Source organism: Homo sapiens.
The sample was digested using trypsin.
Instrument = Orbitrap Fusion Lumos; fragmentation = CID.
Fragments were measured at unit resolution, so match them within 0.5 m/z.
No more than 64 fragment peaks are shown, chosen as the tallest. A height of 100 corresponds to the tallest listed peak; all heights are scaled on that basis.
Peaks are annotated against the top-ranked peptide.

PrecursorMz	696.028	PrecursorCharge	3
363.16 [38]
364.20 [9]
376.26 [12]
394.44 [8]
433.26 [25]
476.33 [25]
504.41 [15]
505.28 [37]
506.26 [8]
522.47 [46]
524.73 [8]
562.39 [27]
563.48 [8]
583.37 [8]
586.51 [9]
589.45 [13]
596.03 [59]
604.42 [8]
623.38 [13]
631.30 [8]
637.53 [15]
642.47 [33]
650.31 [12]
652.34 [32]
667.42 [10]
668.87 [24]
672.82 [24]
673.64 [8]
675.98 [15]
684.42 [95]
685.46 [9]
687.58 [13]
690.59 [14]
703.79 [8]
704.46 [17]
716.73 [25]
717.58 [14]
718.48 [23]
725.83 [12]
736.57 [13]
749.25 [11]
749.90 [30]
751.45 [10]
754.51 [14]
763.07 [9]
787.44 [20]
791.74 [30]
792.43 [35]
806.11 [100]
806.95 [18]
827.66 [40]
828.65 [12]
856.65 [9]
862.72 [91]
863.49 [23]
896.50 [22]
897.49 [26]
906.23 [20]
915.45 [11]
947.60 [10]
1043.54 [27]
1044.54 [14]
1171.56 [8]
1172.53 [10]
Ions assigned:
363.16 → y3
364.20 → y3 isotope
394.44 → b6++
476.33 → y4
522.47 → y8++ or b8++
562.39 → b3
563.48 → b3 isotope
586.51 → y9++
589.45 → y5
596.03 → b9++
650.31 → y10++
675.98 → b10++
718.48 → y6-H2O
736.57 → y6
763.07 → y13++
787.44 → b6
806.11 → b12++
862.72 → b13++
896.50 → y7
906.23 → b14++
915.45 → b7
947.60 → b15-H2O++
1043.54 → y8 or b8
1171.56 → y9
Best hit: (+229.16)-FNAPGAQQFC(+57.02)FLLSTR
Probability: 99%
Modified residues: a TMT 6/10/11-plex tag on the N-terminus and carbamidomethylation on C10 | Molecular formula: C92[13C]4H145N24[15N]O25S | Intensity explained: 45% | Backbone bonds with an ion: 9 of 15 | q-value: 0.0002 | Observed mass: 2085.062 Da | Order not fixed by the main ion series: F1-A3, P4-A6, Q8-F9, T15-R16